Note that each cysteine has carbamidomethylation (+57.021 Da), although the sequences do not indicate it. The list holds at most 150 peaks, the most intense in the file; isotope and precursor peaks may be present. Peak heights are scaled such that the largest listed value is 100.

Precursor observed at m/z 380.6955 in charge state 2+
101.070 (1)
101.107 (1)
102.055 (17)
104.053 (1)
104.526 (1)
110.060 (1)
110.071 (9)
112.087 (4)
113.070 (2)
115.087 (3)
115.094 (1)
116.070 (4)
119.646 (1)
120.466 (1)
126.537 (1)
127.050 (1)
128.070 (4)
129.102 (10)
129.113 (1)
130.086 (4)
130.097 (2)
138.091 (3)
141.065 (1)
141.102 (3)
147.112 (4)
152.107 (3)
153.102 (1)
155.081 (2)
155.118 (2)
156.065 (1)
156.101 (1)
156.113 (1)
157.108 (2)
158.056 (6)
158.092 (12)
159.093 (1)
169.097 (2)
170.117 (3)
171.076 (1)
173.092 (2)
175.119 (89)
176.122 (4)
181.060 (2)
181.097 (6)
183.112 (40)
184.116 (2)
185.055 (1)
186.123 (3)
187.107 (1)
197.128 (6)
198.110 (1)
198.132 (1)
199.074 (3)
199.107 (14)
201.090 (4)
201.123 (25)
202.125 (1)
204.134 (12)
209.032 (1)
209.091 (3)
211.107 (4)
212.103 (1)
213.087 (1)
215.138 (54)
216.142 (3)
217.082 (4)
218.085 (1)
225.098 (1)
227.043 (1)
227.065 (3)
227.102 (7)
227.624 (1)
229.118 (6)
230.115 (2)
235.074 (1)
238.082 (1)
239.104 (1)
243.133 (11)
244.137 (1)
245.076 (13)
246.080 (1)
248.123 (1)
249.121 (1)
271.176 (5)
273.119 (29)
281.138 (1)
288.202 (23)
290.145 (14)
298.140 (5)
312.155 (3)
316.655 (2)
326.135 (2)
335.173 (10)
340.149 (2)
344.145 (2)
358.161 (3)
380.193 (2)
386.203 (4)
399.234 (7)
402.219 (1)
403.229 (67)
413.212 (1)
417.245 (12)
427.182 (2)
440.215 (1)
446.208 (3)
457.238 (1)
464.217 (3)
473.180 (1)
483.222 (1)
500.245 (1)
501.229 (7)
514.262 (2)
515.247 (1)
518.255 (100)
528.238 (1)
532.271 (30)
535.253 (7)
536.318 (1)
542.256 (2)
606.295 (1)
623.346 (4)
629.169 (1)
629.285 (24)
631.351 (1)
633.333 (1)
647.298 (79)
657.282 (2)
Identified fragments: y1 (147.112); y2 (204.134); y4 (403.229); y5 (518.255); b2 (243.133); b3 (358.161); y1-H2O (129.102); y1-NH3 (130.086); y2-H2O (186.123); y2-NH3 (187.107); y4-NH3 (386.203); y5-H2O (500.245); y5-NH3 (501.229); b3-H2O (340.149); a1 (102.055); a2 (215.138); immonium Q (101.070); immonium K (101.107); a2 M+1 (216.142); b2 M+1 (244.137)
Suggested sequence: EIDAQGK, fair or IEDAQGK, speculative
The order of two neighbouring residues is in doubt.
Neutral mass: 759.376 Da

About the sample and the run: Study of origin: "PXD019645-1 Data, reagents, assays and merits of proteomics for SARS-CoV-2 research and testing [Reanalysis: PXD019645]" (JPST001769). Proteins were proteolysed with trypsin. Spectra were acquired on Orbitrap Fusion Lumos.